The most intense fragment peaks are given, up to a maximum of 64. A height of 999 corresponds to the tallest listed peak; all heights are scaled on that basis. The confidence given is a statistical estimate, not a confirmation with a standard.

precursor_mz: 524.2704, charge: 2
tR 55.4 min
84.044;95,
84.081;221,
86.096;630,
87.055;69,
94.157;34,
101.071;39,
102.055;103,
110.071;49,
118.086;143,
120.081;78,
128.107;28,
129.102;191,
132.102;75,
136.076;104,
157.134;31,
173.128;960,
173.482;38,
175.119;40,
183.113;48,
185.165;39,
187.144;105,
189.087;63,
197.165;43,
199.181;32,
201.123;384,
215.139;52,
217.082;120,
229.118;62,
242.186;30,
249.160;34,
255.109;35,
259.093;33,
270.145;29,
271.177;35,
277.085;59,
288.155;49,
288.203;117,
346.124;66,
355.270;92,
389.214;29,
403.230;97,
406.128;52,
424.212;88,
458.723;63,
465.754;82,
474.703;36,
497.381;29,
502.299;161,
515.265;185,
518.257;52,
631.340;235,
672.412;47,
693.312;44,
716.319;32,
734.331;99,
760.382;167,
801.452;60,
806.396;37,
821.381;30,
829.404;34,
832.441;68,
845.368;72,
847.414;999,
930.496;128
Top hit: SLSEEVDRL, 0.99
PTMs: none | Monoisotopic mass: 1046.5244 Da | Error: +1.8 ppm | Intensity explained: 66% | Backbone bonds with an ion: 7 of 8 | Stretches of unproven order: S1-L2
Assigned peaks: 84.044: imm E-18 | 86.096: imm L/I | 102.055: imm E | 132.102: y1 | 173.128: a2 | 183.113: b2-18 | 189.087: SE-28 internal | 201.123: b2 | 217.082: SE internal | 229.118: EV internal | 259.093: EE internal | 270.145: b3-18 | 271.177: y2-17 | 288.155: b3 | 288.203: y2 | 346.124: SEE internal | 403.230: y3 | 424.212: y7^2 | 458.723: b8^2 | 502.299: y4 | 515.265: precursor-18^2 | 631.340: y5 | 760.382: y6 | 829.404: y7-18 | 847.414: y7
Probably co-isolated: KIIGIM[Oxidation]EEV, charge 2, m/z 524.29; its peaks: 118.086: y1 | 242.186: b2 | 355.270: b3 | 672.412: b6 | 693.312: y6 | 801.452: b7 | 806.396: y7 | 930.496: b8

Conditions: In terms of species, the sample is from Homo sapiens. Recorded for this sample: run type: fraction series; strain: SK-N-MC expressing HLA-A*02:01; material: cells; health: Ewing sarcoma; treatment: interferon gamma; dose: 100 IU/mL; time: 24 h; extract: HLA class I peptides (bb7.2 immunoprecipitation); fraction: 9. The peptides were analyzed without enzymatic digestion. The mass spectrometer used was Orbitrap Fusion, with HCD as the fragmentation method.